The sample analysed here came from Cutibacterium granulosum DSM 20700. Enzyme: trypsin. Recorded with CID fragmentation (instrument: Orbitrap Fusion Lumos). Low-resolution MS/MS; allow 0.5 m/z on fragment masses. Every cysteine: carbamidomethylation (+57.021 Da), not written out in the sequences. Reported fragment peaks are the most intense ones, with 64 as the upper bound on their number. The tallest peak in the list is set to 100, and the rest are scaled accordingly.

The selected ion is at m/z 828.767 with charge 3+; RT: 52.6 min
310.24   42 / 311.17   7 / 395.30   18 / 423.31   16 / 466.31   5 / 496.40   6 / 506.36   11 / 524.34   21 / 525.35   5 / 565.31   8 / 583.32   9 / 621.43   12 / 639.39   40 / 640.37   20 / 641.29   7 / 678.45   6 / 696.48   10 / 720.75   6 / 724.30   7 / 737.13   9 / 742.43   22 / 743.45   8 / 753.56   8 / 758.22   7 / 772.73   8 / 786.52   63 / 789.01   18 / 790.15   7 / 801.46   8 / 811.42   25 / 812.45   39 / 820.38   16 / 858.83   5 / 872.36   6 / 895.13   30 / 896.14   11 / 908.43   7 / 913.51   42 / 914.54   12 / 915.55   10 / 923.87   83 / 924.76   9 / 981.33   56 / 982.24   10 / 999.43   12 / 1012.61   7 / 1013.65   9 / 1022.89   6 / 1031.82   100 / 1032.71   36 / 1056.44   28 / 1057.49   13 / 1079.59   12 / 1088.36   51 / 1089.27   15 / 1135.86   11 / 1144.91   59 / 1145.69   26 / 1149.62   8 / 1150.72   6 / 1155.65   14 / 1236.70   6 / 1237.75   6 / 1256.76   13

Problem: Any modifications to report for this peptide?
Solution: No.

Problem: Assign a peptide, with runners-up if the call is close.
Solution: PVLLTDGPDAGLVSHVGNPNVEQR
ID confidence: 99%

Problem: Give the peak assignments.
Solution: 742.43 = y6 | 913.51 = y8 | 1012.61 = y9 | 1236.70 = y11 | 753.56 = y14++ | 789.01 = y15++ | 895.13 = y17++ | 923.87 = y18++ | 981.33 = y19++ | 1031.82 = y20++ | 1088.36 = y21++ | 1144.91 = y22++ | 310.24 = b3 | 423.31 = b4 | 524.34 = b5 | 639.39 = b6 | 696.48 = b7 | 908.43 = b9 | 737.13 = b15++ | 786.52 = b16++ | 1155.65 = b23++ | 724.30 = y6-H2O | 506.36 = b5-H2O | 621.43 = b6-H2O | 678.45 = b7-H2O | 395.30 = a4 | 496.40 = a5 | 525.35 = b5 iso1 | 640.37 = b6 iso1 | 743.45 = y6 iso1 | 914.54 = y8 iso1